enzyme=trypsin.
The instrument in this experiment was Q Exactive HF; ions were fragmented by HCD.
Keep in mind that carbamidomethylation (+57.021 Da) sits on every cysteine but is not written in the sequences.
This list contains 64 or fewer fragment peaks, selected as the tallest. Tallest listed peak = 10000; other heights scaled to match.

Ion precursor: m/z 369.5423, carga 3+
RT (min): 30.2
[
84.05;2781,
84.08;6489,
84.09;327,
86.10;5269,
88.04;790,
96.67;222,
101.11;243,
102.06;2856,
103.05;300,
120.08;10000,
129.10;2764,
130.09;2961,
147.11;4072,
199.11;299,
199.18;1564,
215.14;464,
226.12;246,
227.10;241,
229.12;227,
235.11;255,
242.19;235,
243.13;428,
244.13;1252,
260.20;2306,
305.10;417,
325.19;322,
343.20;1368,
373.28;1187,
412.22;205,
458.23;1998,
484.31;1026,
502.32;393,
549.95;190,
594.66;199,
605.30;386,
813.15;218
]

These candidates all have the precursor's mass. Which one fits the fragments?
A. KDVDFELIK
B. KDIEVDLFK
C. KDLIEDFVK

A, that is, KDVDFELIK. Matched ions (b and y): 8 for A, 2 for B and 2 for C.

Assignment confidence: secure, 99%
Matched peaks:
120.08 F immonium
84.08 K-NH3 immonium
86.10 L/I immonium
147.11 y1
130.09 y1-NH3
102.06 E immonium
84.05 E-H2O immonium
129.10 y1-H2O
260.20 y2
458.23 b4
343.20 b3
244.13 b2
373.28 y3
484.31 y4-H2O
88.04 D immonium
215.14 int EL-CO
243.13 int EL
502.32 y4
605.30 b5
325.19 b3-H2O
226.12 b2-H2O
101.11 a1
227.10 b2-NH3
242.19 y2-H2O